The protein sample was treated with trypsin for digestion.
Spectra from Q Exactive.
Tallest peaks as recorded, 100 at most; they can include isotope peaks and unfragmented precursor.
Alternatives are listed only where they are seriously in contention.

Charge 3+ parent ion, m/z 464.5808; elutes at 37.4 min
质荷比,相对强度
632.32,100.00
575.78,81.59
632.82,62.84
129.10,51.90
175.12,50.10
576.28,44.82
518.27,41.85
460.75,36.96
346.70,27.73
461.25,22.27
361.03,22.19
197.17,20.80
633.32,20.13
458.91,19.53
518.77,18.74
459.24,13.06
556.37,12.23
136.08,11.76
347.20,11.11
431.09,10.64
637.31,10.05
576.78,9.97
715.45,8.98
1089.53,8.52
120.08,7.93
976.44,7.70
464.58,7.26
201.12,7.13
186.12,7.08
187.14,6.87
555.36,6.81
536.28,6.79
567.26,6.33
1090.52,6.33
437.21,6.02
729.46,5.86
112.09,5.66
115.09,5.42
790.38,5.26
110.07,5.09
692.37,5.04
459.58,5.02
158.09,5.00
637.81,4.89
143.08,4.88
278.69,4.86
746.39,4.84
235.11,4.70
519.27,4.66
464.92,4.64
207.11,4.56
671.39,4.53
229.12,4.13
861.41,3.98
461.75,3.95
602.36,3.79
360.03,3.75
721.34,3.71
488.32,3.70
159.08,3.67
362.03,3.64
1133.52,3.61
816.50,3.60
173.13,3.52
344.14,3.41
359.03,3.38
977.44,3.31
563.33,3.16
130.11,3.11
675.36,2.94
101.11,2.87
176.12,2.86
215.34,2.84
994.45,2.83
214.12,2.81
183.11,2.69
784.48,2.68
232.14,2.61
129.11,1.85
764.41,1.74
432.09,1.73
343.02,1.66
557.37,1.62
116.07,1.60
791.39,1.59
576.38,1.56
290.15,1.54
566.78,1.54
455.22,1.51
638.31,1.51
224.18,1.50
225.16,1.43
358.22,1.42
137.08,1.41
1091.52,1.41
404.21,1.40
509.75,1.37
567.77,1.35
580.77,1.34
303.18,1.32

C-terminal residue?
Arginine, written R.

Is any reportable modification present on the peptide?
Modifications to report: none.

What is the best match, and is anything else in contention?
KIDDLDRVFDR (confident, 99%)

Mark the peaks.
a1 (101.11), Imm-R-NH3 (112.09), Imm-F (120.08), Imm-R (129.11), y1-NH3 (158.09), y1 (175.12), y1 13C (176.12), int ID-CO (201.12), b2-H2O (224.18), b2-NH3 (225.16), int ID (229.12), y2 (290.15), int IDD (344.14), y5++ (346.70), y5++ 13C (347.20), y6++ (404.21), y3 (437.21), b4-NH3 (455.22), precursor-NH3+++ (458.91), precursor-NH3+++ 13C (459.24), precursor-NH3+++ 13C2 (459.58), y7++ (460.75), y7++ 13C (461.25), y7++ 13C2 (461.75), precursor+++ (464.58), precursor+++ 13C (464.92), y8-NH3++ (509.75), y8++ (518.27), y8++ 13C (518.77), y8++ 13C2 (519.27), y4 (536.28), y9-H2O++ (566.78), y9-NH3++ (567.26), y9-NH3++ 13C (567.77), y9++ (575.78), y9++ 13C (576.28), y9++ 13C2 (576.78), y10++ (632.32), y10++ 13C (632.82), y10++ 13C2 (633.32), y5-NH3 (675.36), y6-NH3 (790.38), y6-NH3 13C (791.39), y9-NH3 (1133.52)

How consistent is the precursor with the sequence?
m/z (calc) = 464.5808; error = +0.1 ppm.